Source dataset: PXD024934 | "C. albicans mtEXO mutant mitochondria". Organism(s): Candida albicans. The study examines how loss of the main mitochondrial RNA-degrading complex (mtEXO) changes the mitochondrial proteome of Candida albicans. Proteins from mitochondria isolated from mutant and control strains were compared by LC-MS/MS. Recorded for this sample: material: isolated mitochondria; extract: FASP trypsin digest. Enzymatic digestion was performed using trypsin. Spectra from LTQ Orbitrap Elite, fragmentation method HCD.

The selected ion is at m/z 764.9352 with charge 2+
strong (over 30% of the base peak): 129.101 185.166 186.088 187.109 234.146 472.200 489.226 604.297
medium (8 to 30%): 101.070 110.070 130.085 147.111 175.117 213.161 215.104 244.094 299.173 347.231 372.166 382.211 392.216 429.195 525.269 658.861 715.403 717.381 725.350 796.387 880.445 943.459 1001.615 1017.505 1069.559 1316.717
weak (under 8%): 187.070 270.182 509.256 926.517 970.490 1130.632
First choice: VLGEEGKDIQIISK - 99%
Modified residues: none
Molecular formula: C67H117N17O23
Precursor error: +3.3 ppm
Bonds covered: 7 of 13
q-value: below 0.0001
From protein: Pyruvate kinase (CDC19, P46614)
Position in protein: 231-244
Protein's organism: Candida albicans
Order taken from the database: E4-Q10
Assignments: y2+ = 234.146, a2+ = 185.166, y1+ = 147.111, b2+ = 213.161, y12++ = 658.861, y1-NH3+ = 130.085, immonium Q = 101.070, y3+ = 347.231, y12+ = 1316.717, y13++ = 715.403, b10+ = 1069.559, b3+ = 270.182
Looks chimeric with: DVQDQFAAESYQK (2+), giving b2+ = 215.104, y4+ = 525.269, y6+ = 725.350, y7+ = 796.387, y8+ = 943.459